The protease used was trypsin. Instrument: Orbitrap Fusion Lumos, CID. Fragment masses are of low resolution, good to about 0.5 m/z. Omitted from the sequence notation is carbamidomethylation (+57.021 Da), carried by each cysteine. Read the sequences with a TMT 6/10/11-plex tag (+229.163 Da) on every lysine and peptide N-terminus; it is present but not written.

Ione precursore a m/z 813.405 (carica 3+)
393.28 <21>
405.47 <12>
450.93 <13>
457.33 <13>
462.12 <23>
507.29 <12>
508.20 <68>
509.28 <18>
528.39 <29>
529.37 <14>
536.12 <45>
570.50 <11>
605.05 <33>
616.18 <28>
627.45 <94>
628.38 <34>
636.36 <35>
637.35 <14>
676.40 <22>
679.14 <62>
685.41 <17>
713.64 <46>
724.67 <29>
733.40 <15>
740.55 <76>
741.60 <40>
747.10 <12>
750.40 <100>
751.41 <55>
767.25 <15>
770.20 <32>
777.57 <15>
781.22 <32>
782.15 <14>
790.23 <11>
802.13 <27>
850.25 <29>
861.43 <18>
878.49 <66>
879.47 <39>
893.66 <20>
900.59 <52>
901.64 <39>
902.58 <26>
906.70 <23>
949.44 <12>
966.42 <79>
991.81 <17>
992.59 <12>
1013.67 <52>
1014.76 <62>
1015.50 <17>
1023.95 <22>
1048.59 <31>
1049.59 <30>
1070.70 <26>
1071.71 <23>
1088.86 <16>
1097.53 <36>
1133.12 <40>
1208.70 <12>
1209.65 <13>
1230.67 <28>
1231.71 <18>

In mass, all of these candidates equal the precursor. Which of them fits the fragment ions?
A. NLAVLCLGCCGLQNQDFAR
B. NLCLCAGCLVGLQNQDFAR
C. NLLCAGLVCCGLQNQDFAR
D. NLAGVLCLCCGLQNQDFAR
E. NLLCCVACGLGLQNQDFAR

A

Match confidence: secure, 99%
Labelled peaks:
y3	393.28
b2	457.33
y4	508.20
y4+i	509.28
b3	528.39
b3+i	529.37
y10^2	605.05
b9^2	616.18
b4	627.45
b4+i	628.38
y5	636.36
y5+i	637.35
y12^2	713.64
b11^2	724.67
y6-17	733.40
b5	740.55
b5+i	741.60
y6	750.40
y6+i	751.41
y13^2	770.20
b12^2	781.22
y14^2	850.25
y7-17	861.43
y7	878.49
y7+i	879.47
b6	900.59
y15^2	906.70
b15^2	966.42
y17^2	991.81
b7	1013.67
b16-18^2	1014.76
y9	1048.59
b8	1070.70
y10	1208.70
b9	1230.67
b9+i	1231.71